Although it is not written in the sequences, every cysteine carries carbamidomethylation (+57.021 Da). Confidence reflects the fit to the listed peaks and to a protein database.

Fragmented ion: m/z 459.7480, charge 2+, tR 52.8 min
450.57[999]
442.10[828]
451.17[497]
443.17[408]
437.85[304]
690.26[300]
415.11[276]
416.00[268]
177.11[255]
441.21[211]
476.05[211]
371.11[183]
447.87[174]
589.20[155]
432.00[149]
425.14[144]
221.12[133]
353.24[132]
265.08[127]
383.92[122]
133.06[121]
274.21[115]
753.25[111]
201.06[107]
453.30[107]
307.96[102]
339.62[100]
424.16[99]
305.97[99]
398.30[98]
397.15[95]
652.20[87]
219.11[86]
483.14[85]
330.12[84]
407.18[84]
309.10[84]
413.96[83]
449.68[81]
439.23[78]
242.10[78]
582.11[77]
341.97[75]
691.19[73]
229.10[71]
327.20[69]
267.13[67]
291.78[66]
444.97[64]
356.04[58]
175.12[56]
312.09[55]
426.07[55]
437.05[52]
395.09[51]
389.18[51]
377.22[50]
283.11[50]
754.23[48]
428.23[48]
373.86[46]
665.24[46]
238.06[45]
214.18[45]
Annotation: 450.57 is precursor-H2O(2+), 690.26 is y6, 476.05 is y4, 371.11 is y3-H2O, 589.20 is y5, 425.14 is b4-H2O, 274.21 is y2, 201.06 is a2, 330.12 is b3, 691.19 is y6+i, 229.10 is b2, 175.12 is y1, 312.09 is b3-H2O, 426.07 is b4-H2O+i, 389.18 is y3
Best match: DLTLSDVR
Reliability: 0.99
Competing matches: none found
Mods: none; Molecular formula: C38H67N11O15; Error: -0.4 ppm; Intensity explained: 29%; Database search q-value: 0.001; Organism: Escherichia coli

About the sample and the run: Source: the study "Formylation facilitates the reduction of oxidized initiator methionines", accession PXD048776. The sample comes from Escherichia coli. Sample details: method: C18 nanoLC, Orbitrap Fusion Lumos, positive mode, DDA CID. Proteins were proteolysed with trypsin. Fragment ions were generated by CID. Expect fragment mass errors of up to 0.5 m/z.